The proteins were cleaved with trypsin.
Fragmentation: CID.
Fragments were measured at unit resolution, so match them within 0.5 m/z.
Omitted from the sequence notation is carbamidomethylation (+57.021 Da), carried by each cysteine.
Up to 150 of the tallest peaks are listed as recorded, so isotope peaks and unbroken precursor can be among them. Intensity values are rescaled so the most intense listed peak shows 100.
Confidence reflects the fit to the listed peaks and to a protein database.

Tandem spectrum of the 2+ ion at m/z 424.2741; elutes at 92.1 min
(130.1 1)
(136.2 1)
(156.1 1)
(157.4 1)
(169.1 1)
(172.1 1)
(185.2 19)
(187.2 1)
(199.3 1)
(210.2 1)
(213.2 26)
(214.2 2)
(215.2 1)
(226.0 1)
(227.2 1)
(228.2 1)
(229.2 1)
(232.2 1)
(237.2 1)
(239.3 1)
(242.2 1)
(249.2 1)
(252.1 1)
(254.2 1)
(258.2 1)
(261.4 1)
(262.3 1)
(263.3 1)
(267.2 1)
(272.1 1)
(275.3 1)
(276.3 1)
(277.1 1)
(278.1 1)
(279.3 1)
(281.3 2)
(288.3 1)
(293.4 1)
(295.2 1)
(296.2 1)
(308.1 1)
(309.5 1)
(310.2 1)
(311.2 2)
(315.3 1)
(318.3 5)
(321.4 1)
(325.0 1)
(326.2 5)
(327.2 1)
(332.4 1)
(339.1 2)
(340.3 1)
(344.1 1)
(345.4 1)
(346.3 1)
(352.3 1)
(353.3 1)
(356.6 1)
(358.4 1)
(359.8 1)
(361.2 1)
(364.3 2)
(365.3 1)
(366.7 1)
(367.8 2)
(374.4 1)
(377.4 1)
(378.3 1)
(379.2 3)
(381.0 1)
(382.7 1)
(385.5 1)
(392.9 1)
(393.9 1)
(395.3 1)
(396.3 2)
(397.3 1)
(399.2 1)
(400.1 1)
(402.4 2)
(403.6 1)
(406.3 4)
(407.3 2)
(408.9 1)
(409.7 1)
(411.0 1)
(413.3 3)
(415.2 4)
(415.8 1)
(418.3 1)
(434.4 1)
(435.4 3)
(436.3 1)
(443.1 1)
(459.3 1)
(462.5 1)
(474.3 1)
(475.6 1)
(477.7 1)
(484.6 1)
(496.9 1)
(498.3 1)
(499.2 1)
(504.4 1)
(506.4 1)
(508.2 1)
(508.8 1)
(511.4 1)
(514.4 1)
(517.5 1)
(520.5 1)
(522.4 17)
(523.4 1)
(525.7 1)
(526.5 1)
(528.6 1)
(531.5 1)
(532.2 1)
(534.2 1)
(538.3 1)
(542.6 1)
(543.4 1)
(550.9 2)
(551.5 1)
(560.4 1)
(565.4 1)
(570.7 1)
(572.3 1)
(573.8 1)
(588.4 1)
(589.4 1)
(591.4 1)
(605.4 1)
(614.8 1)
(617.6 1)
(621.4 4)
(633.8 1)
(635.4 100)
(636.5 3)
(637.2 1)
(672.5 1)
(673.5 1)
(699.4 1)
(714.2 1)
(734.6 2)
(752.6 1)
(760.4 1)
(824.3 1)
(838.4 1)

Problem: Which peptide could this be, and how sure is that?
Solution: LVLSFLR, high, 99%

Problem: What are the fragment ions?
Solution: a2+ (185.2) | b2+ (213.2) | y5++ (318.3) | b3+ (326.2) | b4-NH3+ (396.3) | b4-NH3+ M+1 (397.3) | b4+ (413.3) | precursor-H2O++ (415.2) | y3+ (435.4) | y3+ M+1 (436.3) | y4+ (522.4) | y4+ M+1 (523.4) | y5+ (635.4) | y5+ M+1 (636.5) | y6+ (734.6)

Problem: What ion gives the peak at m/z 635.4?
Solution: The peak at m/z 635.4 is y5+: the last 5 residues (LSFLR), charge 1+.

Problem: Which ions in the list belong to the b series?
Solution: b2, b3 and b4.

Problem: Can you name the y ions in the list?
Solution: y3, y4, y5 and y6.

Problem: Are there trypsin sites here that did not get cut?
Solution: No missed cleavages.